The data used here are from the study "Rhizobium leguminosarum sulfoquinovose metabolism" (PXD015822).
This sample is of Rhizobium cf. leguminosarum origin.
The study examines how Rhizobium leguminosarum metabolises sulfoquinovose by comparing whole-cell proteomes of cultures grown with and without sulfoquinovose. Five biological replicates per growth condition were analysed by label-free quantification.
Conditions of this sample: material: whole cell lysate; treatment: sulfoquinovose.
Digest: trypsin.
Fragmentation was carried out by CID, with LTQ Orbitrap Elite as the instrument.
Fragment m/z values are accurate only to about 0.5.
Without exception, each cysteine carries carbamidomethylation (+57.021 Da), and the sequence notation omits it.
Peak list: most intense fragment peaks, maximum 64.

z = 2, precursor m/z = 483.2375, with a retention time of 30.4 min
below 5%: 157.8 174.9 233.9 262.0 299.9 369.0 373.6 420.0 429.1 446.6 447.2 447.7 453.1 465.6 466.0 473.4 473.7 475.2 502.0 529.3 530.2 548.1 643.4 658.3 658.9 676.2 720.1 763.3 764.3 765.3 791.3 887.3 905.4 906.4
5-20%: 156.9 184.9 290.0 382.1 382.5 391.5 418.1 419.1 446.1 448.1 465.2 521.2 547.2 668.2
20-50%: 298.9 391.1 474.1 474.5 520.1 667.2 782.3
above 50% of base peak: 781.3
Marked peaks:
290.0 y2 +DR
419.1 y3 +E
520.1 y4 +T
667.2 y5 +F
781.3 y6 +N
391.1 y6 2+
447.7 y7 2+ +I
184.9 b2 +AI
298.9 b3 +N
446.1 b4 +F
547.2 b5 +T
676.2 b6 +E
791.3 b7 +D
382.1 y6-H2O 2+
530.2 b5-NH3
418.1 a4
156.9 a2 or y1-H2O
474.1 precursor-H2O 2+
420.0 y3 13C
521.2 y4 13C
548.1 b5 13C
668.2 y5 13C
782.3 y6 13C
Shortlist: {"AINFTEDR": "99%"}
Mods: none; Calculated mass: 964.4614 Da; Precursor mass error: -1.0 ppm; Bond coverage: 7 of 7; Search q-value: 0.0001; Neutral mass: 964.460 Da; Order not fixed by the main ion series: none